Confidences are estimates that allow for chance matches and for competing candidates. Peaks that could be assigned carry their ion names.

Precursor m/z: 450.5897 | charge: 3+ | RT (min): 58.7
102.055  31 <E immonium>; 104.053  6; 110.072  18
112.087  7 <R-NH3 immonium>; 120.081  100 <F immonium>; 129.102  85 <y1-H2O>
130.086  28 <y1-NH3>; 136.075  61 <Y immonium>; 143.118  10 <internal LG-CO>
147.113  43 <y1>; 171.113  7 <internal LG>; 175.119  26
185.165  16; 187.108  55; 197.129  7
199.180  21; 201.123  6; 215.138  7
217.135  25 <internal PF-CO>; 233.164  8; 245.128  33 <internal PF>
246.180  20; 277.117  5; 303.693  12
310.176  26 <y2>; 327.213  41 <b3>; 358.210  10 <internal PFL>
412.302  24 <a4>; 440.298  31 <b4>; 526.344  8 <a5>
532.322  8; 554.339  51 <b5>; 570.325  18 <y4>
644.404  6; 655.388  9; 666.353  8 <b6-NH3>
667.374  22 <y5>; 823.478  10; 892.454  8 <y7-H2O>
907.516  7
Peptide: RLGINEPFLYK [almost certain]
PTMs: none
Molecular formula: C64H100N16O16
Theoretical neutral mass: 1348.7503 Da
Matched intensity: 73%
Bonds covered: 7 of 10
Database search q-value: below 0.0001
Protein: Alanine--tRNA ligase (alaS, Q8CWY0)
Residues: 319-329
Organism: Streptococcus mutans
Neutral mass: 1348.747 Da

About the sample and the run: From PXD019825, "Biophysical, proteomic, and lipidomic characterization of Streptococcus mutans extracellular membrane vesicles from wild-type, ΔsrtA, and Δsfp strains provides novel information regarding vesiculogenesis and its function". This one is from Streptococcus mutans serotype C. The sample: material: cytoplasmic membrane; medium: Terleckyj defined medium; genotype: srtA deletion. Proteolysis: trypsin. Acquisition was done on Q Exactive HF.